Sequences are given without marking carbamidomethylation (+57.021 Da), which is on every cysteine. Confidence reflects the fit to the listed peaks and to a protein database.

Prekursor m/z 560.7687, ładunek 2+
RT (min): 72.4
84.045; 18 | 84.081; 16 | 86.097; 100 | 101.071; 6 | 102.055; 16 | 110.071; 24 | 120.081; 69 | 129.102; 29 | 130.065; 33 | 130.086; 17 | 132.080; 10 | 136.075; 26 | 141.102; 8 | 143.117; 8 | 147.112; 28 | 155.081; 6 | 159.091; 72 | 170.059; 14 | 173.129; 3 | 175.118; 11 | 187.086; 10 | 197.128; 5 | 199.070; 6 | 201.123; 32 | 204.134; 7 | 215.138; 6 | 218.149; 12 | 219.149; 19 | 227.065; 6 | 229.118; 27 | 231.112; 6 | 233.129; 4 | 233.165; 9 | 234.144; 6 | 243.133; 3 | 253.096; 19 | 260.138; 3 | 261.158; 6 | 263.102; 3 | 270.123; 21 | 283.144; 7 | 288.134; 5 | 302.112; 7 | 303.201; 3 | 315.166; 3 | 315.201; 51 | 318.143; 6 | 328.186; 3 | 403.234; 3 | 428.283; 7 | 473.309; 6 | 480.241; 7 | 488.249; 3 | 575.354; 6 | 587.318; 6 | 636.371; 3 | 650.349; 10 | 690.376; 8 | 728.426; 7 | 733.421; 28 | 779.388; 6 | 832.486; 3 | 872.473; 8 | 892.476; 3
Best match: EDWDFLPAK
Posterior probability: 99%
PTMs: none
Formula: C53H73N11O16
Monoisotopic mass: 1119.5237 Da
Mass error: -0.7 ppm
Explained intensity: 55%
Bonds covered: 6 of 8
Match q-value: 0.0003
Residues whose order the peaks leave open: E1-W3
Explained peaks:
ion	m/z
imm(E-H2O)	84.045
imm(K-NH3)	84.081
imm(L/I)	86.097
a1+	102.055
imm(F)	120.081
y1-H2O+	129.102
y1-NH3+	130.086
y1+	147.112
imm(W)	159.091
y2-NH3+	201.123
y2+	218.149
b2-H2O+	227.065
int(FL-CO)	233.165
int(FL)	261.158
int(DF)	263.102
int(DW)	302.112
y3+	315.201
y4+	428.283
y5+	575.354
y6+	690.376
Probable co-eluting peptide: VEIEGLFEGK [z=2] - y2+ 204.134, b2+ 229.118, y4+ 480.241, y6+ 650.349, y7+ 779.388, y8+ 892.476

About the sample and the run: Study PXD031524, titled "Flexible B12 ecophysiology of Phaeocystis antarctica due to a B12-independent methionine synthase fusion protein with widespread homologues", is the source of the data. Sampled organism(s): Phaeocystis antarctica. The digest was prepared with trypsin. Which instrument? Q Exactive.